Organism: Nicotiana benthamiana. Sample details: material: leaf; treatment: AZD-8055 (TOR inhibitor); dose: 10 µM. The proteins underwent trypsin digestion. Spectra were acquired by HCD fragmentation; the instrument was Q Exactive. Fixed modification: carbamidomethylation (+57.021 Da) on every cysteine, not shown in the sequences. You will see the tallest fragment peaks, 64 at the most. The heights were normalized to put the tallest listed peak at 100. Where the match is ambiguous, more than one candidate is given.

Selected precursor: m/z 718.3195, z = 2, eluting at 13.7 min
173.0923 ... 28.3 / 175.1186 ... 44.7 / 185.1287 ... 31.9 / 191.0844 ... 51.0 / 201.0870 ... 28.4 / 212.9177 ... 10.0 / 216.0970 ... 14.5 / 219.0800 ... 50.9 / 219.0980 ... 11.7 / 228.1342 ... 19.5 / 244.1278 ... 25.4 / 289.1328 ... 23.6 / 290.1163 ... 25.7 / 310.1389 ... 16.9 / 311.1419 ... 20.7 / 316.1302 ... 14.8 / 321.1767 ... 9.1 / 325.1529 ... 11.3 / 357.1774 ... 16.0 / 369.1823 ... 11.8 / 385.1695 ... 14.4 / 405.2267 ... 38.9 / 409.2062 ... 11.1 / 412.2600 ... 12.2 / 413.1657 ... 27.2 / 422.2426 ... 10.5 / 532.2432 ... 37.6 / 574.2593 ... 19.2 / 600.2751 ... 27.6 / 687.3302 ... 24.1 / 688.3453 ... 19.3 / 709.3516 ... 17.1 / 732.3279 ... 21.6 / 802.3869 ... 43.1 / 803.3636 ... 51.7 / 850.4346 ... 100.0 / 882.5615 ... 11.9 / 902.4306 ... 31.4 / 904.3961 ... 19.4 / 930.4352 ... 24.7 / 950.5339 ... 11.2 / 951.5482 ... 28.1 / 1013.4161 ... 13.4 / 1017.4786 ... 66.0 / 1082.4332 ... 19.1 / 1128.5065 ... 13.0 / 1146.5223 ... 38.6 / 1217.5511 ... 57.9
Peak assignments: 191.0844 = a2 | 219.0800 = b2 | 290.1163 = b3 | 532.2432 = y5 | 600.2751 = y11-H2O 2+ | 688.3453 = y6 | 802.3869 = y7 | 904.3961 = b8 | 1017.4786 = y9 | 1128.5065 = y10-H2O | 1146.5223 = y10 | 1217.5511 = y11
Call: SMAESQNRPPSTM - 99%
Elemental formula: C56H94N18O22S2; Monoisotopic mass: 1434.6231 Da; Error: +0.9 ppm; Bond coverage: 6 of 12; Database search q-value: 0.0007; Measured neutral mass: 1434.624 Da; Specificity: one end was not made by the enzyme; Residues whose order the peaks leave open: S1-M2, S5-Q6, P9-M13